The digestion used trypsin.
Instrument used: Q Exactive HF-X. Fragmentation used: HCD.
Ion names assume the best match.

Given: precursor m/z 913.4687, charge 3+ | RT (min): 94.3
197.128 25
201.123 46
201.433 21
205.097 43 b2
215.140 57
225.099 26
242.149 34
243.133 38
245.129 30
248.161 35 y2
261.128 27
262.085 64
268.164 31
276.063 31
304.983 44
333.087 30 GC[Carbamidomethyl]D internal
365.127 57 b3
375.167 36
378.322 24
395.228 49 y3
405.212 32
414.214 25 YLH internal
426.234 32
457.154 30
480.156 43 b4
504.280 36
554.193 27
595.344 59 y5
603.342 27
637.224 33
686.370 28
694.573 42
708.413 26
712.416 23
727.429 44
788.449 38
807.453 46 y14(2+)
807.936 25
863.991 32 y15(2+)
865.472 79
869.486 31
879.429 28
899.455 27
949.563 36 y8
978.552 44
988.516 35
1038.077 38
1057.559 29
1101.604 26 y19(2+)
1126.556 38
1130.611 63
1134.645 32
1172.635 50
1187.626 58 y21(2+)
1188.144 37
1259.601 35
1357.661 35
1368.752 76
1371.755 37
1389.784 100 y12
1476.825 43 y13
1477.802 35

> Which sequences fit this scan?
FGC[Carbamidomethyl]DGQALYLHSPTELQLLSIFTK
Assignment confidence: 0.99